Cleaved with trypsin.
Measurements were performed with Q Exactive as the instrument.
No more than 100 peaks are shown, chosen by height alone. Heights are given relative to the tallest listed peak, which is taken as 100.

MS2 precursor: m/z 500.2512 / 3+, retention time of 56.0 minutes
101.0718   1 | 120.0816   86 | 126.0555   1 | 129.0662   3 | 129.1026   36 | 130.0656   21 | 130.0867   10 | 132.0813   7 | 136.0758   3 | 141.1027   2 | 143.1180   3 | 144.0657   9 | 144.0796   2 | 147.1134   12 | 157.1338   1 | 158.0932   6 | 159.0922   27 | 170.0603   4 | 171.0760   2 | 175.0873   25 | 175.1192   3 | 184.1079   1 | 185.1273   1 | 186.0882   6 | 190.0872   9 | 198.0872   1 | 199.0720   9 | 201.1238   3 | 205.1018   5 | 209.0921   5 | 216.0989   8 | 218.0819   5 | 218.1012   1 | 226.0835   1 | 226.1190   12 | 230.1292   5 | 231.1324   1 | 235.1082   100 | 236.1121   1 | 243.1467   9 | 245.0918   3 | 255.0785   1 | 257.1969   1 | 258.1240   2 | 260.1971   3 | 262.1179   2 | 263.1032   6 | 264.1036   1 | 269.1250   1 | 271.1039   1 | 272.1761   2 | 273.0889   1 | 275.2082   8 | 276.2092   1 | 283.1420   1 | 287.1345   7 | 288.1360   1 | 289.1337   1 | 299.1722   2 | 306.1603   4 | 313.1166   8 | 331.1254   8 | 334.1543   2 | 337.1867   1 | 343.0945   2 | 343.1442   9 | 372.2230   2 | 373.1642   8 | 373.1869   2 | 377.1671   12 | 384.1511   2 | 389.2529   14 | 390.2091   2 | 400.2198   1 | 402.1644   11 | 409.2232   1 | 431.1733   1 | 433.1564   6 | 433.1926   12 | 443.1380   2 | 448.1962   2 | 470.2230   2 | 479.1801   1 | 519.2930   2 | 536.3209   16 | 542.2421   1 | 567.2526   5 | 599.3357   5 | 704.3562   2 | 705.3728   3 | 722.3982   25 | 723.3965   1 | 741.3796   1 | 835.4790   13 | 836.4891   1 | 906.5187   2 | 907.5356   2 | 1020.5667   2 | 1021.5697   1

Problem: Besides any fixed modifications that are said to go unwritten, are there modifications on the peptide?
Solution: No, nothing to report.

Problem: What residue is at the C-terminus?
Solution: That is lysine (K).

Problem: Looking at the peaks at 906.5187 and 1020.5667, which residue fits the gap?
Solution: The residue matching the gap of 114.0480 is asparagine (N), residue mass 114.0429.

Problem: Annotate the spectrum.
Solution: y1 +K at 147.1134; y2 +K at 275.2082; y3 +N at 389.2529; y4 +F at 536.3209; y5 +W at 722.3982; y6 +L at 835.4790; y7 +A at 906.5187; y8 +N at 1020.5667; b2 +DF at 263.1032; b4 +DT at 479.1801; y1-H2O at 129.1026; y1-NH3 at 130.0867; y2-H2O at 257.1969; y3-NH3 at 372.2230; y4-NH3 at 519.2930; y5-NH3 at 705.3728; b2-H2O at 245.0918; a2 at 235.1082; internal AL-CO at 157.1338; internal NA-CO at 158.0932; internal AL at 185.1273; internal NA at 186.0882; internal TN-H2O at 198.0872; internal TN at 216.0989; internal NK at 243.1467; internal FN at 262.1179; internal TNA-H2O at 269.1250; internal TNA at 287.1345; internal NAL at 299.1722; internal WF-CO at 306.1603; internal DTN-H2O at 313.1166; internal DTN at 331.1254; internal WF at 334.1543; internal TNAL at 400.2198; internal DTNA at 402.1644; internal WFN at 448.1962; imm(F) at 120.0816; imm(W) at 159.0922; a2+i at 236.1121; b2+i at 264.1036; y2+i at 276.2092; internal TNA+i at 288.1360; y5+i at 723.3965; y6+i at 836.4891; y8+i at 1021.5697

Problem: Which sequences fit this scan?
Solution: DFDTNALWFNKK [very high]

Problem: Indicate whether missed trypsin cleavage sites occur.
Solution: Total missed: 1 (after K11).

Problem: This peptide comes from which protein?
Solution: ABC transporter, solute-binding protein (FUT82_11165, A0A0B7GQD9, Treponema phagedenis), residues 166 to 177.